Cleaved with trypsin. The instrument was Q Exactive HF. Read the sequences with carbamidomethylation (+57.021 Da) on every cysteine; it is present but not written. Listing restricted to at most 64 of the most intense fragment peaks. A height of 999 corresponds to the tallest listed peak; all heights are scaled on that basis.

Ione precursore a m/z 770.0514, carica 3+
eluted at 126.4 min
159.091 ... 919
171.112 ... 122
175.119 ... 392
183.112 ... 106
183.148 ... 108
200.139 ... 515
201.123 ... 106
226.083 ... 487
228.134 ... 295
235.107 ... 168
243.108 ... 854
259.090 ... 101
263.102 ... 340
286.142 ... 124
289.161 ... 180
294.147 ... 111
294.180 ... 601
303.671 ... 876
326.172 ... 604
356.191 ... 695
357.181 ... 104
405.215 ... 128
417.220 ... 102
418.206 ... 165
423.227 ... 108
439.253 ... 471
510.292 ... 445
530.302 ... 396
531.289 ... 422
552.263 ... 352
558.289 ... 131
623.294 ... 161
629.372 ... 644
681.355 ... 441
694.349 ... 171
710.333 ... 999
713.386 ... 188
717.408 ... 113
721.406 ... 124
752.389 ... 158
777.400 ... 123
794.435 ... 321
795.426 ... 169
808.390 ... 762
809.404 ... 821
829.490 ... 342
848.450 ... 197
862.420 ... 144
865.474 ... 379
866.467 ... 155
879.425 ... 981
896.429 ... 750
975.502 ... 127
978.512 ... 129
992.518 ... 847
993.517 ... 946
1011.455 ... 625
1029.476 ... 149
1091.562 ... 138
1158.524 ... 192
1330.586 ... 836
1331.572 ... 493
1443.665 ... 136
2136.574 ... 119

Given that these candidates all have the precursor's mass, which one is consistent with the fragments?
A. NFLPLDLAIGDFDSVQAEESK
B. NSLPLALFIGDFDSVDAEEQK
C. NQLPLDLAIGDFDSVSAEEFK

Candidate C: NQLPLDLAIGDFDSVSAEEFK. Series b and y, matched ions: 1 for A, 0 for B and 16 for C.

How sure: very strong, 99%
What each peak is: {"171.112": "internal-IG", "226.083": "b2-NH3+", "235.107": "internal-DF-CO", "243.108": "b2+", "259.090": "internal-EE", "263.102": "internal-DF", "294.180": "y2+", "326.172": "internal-PLD", "356.191": "b3+", "405.215": "y3-H2O+", "423.227": "y3+", "439.253": "internal-LPLD", "510.292": "internal-PLDLA", "552.263": "y4+", "623.294": "y5+", "681.355": "b6+", "710.333": "y6+", "777.400": "b7-NH3+", "794.435": "b7+", "809.404": "y7+", "848.450": "b8-NH3+", "865.474": "b8+", "896.429": "y8+", "1011.455": "y9+", "1158.524": "y10+", "1330.586": "y12+", "1443.665": "y13+"}
Probable co-eluting peptide: NLTTQQVEDWVIANYLENR (3+), giving y1+ 175.119, b2+ 228.134, y2+ 289.161, y4+ 531.289, b5+ 558.289, y5+ 694.349, y6+ 808.390, y7+ 879.425, y8+ 992.518, b9+ 1029.476